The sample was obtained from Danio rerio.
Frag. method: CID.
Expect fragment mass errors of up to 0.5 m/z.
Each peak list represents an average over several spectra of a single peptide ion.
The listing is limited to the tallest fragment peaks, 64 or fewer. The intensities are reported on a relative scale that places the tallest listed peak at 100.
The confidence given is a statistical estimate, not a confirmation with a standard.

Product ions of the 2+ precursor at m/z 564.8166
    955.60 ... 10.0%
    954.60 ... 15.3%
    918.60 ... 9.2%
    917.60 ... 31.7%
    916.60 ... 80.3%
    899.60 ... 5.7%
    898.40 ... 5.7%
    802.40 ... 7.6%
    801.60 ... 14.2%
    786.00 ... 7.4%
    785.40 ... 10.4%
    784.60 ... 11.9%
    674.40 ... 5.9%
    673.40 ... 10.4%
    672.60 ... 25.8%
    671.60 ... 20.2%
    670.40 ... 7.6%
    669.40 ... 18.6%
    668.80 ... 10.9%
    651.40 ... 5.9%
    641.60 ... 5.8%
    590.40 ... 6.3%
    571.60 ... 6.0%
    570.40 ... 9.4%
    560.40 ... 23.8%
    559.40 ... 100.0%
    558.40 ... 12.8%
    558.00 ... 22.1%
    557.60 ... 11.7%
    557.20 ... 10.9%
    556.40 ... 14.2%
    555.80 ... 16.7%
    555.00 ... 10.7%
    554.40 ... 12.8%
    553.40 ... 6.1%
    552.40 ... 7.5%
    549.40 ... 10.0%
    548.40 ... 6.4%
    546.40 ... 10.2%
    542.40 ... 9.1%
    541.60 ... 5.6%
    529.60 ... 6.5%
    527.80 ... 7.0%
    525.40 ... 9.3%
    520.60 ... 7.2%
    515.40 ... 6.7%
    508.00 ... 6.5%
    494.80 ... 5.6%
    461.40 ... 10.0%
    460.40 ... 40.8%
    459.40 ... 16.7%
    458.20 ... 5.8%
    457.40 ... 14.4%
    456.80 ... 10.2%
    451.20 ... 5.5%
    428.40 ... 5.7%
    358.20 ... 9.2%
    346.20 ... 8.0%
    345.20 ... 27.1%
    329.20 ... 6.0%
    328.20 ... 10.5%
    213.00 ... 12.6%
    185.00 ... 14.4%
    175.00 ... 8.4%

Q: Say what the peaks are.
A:
mz,ion
175.00,y(1)
328.20,b(3)
345.20,y(3)
457.40,b(4)
458.20,b(4) M+1
460.40,y(4)
461.40,y(4) M+1
515.40,y(9)^2+
542.40,y(5)-17 or a(5)
552.40,b(5)-18
555.80,precursor-18^2+
559.40,y(5)
560.40,y(5) M+1
570.40,b(5)
641.60,a(6)
651.40,b(6)-18
669.40,b(6)
670.40,b(6) M+1
672.60,y(6)
673.40,y(6) M+1
784.60,b(7)
801.60,y(7)
802.40,y(7) M+1
899.60,y(8)-17
916.60,y(8)
917.60,y(8) M+1
954.60,b(9)
955.60,b(9) M+1

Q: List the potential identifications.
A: {"VLDEIVDGLR": 0.99}

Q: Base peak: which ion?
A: What appears at m/z 559.40 is y(5), namely the last 5 residues (VDGLR), charge 1+.

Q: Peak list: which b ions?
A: b3, b4, b5, b6, b7 and b9.

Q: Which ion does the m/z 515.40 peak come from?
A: m/z 515.40 = y(9)^2+; the last 9 residues (LDEIVDGLR), charge 2+.

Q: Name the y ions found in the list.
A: y1, y3, y4, y5, y6, y7, y8 and y9.